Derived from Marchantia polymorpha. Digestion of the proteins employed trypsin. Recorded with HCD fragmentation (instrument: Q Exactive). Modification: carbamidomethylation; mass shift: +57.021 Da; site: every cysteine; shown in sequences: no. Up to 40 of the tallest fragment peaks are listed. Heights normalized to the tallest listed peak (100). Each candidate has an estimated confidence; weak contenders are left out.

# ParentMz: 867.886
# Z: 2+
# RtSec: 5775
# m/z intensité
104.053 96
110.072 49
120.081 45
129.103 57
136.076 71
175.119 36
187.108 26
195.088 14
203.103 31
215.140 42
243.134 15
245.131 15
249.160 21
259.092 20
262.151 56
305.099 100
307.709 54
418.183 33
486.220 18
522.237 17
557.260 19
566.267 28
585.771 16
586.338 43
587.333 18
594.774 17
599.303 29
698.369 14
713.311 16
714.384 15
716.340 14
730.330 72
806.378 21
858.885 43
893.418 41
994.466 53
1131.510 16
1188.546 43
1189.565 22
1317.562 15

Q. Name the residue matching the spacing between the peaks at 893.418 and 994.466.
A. A gap of 101.048 fits threonine (T), residue mass 101.048.

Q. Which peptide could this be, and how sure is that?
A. (ac)-MMLEGHTSGNIMESR (very strong, 99%)

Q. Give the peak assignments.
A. M immonium 104.053; H immonium 110.072; y1 175.119; internal GH 195.088; internal LE-CO 215.140; internal LE 243.134; internal ML 245.131; y2 262.151; b2 305.099; b3 418.183; y4 522.237; y10-H2O^2 557.260; y10^2 566.267; y11-H2O^2 585.771; y11^2 594.774; y7 806.378; parent-H2O^2 858.885; y8 893.418; y9 994.466; y10 1131.510; y11 1188.546

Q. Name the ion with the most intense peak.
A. m/z 305.099 is due to b2, that is, the first 2 residues (MM), charge 1+.

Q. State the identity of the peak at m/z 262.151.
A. Ion: y2. m/z: 262.151. Corresponds to the last 2 residues (SR), charge 1+.